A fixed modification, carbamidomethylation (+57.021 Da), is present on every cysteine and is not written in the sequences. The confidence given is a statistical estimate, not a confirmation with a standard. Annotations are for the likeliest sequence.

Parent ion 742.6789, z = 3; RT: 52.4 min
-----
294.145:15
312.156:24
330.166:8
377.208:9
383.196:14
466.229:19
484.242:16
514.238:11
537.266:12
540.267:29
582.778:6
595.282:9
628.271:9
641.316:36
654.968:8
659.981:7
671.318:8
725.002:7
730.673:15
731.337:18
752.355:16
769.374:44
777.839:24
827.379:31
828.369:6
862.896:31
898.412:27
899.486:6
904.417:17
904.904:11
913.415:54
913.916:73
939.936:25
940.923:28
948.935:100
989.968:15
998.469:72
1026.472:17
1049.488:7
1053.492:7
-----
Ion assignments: y3 +TEK (377.21), y4 +Y (540.27), y5 +T (641.32), y6 +Q (769.37), y7 +E (898.41), y8 +Q (1026.47), y12^2 (777.84), y13^2 +V (827.38), y14^2 +A (862.90), y15^2 +T (913.42), y16^2 +A (948.94), y17^2 +V (998.47), b3 +ETV (330.17), y6-NH3 (752.36), y15-H2O^2 (904.42), y15-NH3^2 (904.90), y16-H2O^2 (939.94), b3-H2O (312.16), b4-H2O (383.20), b5-H2O (484.24), b10-H2O (1053.49), y15^2 isotope (913.92)
Shortlist:
* ETVATAVHDFEQEQTYTEK (99%)
Mods: none | Mass error: +1.1 ppm | Matched intensity: 77% | Cleavages seen: 12 of 18 | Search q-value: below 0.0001 | Residues the ladder does not order: E1-T2, H8-E11, T17-K19

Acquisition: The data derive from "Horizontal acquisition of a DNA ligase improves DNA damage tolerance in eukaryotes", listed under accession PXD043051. Sample: Adineta vaga. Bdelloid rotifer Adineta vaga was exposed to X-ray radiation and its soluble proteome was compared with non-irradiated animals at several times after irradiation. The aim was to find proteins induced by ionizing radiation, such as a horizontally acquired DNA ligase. Conditions of this sample: material: whole animal soluble protein extract. Protein digestion was performed with trypsin. Which instrument? timsTOF Pro.